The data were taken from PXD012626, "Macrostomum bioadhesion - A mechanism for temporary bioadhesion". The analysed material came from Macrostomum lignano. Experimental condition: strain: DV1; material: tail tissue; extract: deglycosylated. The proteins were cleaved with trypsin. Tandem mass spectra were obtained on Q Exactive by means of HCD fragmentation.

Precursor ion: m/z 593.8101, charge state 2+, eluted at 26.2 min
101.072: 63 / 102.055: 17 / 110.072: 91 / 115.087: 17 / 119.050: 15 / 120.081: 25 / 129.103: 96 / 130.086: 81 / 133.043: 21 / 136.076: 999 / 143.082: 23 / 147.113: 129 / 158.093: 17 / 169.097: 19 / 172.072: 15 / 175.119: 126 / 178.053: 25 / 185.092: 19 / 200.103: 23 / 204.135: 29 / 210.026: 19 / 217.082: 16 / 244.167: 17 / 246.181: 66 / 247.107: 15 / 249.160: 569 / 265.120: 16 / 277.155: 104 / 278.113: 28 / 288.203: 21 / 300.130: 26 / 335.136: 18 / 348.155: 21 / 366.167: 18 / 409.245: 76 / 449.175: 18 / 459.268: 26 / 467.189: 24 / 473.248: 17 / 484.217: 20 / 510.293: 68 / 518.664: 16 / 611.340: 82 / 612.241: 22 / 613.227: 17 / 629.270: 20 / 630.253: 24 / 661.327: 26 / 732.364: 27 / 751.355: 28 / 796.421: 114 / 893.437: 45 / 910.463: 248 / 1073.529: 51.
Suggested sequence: LYNGQTTYVK
Conf.: 99%
Modifications: none; Theoretical neutral mass: 1185.6030 Da; Intensity explained: 78%
What each peak is:
| m/z | ion |
|---|---|
| 136.08 | imm Y |
| 249.16 | a2 |
| 910.46 | y8 |
| 147.11 | y1 |
| 796.42 | y7 |
| 277.16 | b2 |
| 129.10 | y1-H2O |
| 611.34 | y5 |
| 130.09 | y1-NH3 |
| 409.25 | y3 |
| 510.29 | y4 |
| 246.18 | y2 |
| 101.07 | imm Q |
| 1073.53 | y9 |
| 893.44 | y8-NH3 |
| 278.11 | internal-YN |
| 300.13 | internal-NGQ |
| 348.16 | internal-TTY-H2O |
| 335.14 | internal-YNG |
| 366.17 | internal-TTY |
| 265.12 | internal-TY |
| 172.07 | internal-NG |
| 247.11 | internal-TY-H2O |